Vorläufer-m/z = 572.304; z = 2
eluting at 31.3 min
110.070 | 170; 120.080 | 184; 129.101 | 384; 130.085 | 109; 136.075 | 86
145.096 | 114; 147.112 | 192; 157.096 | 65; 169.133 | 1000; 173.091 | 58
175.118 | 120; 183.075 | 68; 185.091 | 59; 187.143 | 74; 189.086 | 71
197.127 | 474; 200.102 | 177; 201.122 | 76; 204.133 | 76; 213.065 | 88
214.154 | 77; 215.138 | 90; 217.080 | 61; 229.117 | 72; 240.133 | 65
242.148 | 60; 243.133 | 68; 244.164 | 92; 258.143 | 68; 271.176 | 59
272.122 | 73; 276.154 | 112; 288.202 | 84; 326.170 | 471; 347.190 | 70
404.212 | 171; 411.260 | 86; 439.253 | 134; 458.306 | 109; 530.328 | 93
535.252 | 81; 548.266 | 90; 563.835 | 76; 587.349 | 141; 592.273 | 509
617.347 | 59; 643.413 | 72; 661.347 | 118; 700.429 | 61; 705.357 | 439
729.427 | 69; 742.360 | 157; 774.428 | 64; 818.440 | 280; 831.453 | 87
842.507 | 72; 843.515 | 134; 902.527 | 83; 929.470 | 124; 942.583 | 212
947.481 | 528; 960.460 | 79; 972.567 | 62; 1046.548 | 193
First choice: PVEIIGMGAEK
Conf.: very high
PTMs: none
Molecular formula: C50H86N12O16S
Calculated mass: 1142.6005 Da
Explained intensity: 60%
Bond coverage: 10 of 10
Protein: Elongation factor Tu (tuf, A5FIJ9)
Neutral mass: 1142.593 Da
Cleavage: one end was not made by the enzyme
Order not shown by the fragments: none
Peak assignments: y1-H2O 129.101, y1-NH3 130.085, y1 147.112, a2 169.133, b2 197.127, internal VE-CO 201.122, internal EI-CO 215.138, internal VE 229.117, internal EI 243.133, y2-H2O 258.143, y2 276.154, b3 326.170, y3 347.190, y4 404.212, a4 411.260, b4 439.253, y5 535.252, y6 592.273, y7 705.357, y8 818.440, y9-H2O 929.470, y9 947.481, y10 1046.548

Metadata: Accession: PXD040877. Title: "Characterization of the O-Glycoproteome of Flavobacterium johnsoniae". The specimen is from Flavobacterium johnsoniae UW101. Digestion enzyme: trypsin. The mass spectrometer used for acquisition was Orbitrap Fusion Lumos.